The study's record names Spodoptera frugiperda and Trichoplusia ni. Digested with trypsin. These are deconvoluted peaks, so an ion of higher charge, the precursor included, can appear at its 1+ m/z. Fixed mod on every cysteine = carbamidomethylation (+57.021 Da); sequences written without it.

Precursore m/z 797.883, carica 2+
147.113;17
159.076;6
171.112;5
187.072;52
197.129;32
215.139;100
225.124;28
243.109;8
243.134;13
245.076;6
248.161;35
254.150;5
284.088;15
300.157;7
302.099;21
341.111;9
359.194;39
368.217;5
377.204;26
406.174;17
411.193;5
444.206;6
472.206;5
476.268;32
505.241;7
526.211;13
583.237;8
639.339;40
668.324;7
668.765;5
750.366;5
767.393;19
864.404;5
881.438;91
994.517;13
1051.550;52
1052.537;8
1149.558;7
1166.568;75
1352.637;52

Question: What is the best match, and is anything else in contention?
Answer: ELGEDGINQYVETK
Match confidence: 0.99

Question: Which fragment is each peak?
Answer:
147.113  y1
248.161  y2
377.204  y3
476.268  y4
639.339  y5
767.393  y6
881.438  y7
994.517  y8
1051.550  y9
1166.568  y10
1352.637  y12
243.134  b2
300.157  b3
359.194  y3-H2O
750.366  y6-NH3
864.404  y7-NH3
1149.558  y10-NH3
225.124  b2-H2O
411.193  b4-H2O
526.211  b5-H2O
583.237  b6-H2O
215.139  a2
159.076  int. GE-CO
171.112  int. LG
187.072  int. GE
243.109  int. NQ
245.076  int. ED
284.088  int. GED-H2O
302.099  int. GED
406.174  int. NQY
505.241  int. NQYV

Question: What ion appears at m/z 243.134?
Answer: m/z: 243.134 | Ion: b2 | Description: the first 2 residues (EL), charge 1+

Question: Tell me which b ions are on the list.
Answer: b2 and b3.

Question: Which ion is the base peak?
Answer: Peak m/z 215.139 -> a2: the first 2 residues (EL), charge 1+, minus CO.